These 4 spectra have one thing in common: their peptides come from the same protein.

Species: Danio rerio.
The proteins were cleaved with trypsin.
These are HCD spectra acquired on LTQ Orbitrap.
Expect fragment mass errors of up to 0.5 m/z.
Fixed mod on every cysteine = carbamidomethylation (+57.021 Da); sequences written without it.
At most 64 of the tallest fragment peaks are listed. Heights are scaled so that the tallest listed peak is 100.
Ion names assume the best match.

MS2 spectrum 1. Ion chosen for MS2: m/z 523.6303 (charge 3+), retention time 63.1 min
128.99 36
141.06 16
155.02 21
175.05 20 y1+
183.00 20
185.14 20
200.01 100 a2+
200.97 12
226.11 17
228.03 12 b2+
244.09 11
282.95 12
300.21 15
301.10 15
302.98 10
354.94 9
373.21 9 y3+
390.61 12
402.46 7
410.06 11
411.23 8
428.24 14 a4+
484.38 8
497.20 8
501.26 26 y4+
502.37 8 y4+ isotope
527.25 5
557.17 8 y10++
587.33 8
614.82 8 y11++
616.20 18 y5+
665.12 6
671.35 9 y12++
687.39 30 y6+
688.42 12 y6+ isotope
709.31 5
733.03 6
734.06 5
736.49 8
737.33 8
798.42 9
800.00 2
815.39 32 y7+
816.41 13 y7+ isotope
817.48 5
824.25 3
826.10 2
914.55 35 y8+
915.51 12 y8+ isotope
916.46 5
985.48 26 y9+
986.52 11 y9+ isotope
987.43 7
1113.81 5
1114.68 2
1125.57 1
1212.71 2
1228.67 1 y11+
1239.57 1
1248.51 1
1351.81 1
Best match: NILDKAVQADQVVR [very strong, 99%]

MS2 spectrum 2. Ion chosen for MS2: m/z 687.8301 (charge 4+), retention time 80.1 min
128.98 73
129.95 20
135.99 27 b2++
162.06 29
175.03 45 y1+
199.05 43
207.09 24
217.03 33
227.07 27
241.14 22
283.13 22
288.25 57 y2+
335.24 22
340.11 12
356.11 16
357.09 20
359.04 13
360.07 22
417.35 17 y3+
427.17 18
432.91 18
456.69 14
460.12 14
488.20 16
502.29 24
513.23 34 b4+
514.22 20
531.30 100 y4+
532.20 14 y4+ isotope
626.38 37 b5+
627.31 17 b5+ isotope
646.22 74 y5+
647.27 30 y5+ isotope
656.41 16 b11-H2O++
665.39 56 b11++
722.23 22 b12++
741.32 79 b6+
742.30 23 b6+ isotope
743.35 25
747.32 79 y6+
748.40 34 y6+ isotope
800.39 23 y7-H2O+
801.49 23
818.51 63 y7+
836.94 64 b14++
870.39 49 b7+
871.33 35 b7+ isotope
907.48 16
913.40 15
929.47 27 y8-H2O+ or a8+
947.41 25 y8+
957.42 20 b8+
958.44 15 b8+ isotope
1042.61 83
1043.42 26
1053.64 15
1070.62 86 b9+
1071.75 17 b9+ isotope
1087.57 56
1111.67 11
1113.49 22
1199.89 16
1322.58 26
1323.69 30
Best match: NREILDESLKMLDDEEATDNELR [very strong, 99%]

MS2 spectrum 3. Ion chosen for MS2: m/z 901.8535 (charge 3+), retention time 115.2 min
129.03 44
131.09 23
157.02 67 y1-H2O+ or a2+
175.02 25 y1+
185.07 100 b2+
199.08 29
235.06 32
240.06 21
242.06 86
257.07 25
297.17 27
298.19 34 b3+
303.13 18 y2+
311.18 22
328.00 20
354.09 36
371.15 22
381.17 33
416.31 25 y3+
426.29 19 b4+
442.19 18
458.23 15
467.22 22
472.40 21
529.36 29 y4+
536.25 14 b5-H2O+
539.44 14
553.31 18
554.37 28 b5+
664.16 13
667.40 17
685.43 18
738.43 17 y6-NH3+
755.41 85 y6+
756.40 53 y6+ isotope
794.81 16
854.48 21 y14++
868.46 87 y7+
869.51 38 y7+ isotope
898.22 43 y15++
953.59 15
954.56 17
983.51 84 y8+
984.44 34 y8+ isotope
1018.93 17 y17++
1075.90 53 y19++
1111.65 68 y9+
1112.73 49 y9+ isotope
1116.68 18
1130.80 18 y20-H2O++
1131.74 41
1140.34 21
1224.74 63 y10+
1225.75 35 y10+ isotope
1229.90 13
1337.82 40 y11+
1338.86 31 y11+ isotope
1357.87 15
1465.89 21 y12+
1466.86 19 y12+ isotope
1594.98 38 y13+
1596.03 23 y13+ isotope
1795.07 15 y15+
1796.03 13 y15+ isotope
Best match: ALIQQGGLQSIEQLIKDLPELLQR [very strong, 99%]

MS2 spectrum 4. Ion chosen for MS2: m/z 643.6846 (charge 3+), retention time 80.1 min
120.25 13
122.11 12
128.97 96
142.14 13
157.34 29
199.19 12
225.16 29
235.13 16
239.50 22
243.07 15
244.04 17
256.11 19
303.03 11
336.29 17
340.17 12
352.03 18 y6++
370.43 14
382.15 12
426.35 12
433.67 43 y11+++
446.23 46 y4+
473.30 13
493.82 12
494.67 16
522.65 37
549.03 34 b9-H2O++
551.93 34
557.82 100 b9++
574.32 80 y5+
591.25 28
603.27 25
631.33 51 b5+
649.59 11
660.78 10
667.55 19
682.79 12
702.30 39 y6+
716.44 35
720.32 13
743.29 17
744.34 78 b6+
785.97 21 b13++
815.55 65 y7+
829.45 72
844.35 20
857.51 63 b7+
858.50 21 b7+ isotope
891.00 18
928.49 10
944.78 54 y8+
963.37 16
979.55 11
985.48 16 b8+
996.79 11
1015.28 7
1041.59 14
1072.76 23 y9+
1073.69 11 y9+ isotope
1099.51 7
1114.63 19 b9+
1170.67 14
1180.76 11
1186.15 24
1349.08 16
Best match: TERDELLKELQQSIAR [very strong, 99%]

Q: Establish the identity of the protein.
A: Programmed cell death 6-interacting protein (pdcd6ip, A0A8M2B6D5).

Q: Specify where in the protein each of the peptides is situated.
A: ALIQQGGLQSIEQLIKDLPELLQR (425-448), NREILDESLKMLDDEEATDNELR (449-471), NILDKAVQADQVVR (499-512), TERDELLKELQQSIAR (702-717).

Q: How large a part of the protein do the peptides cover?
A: A total of 77 of 871 residues (9%).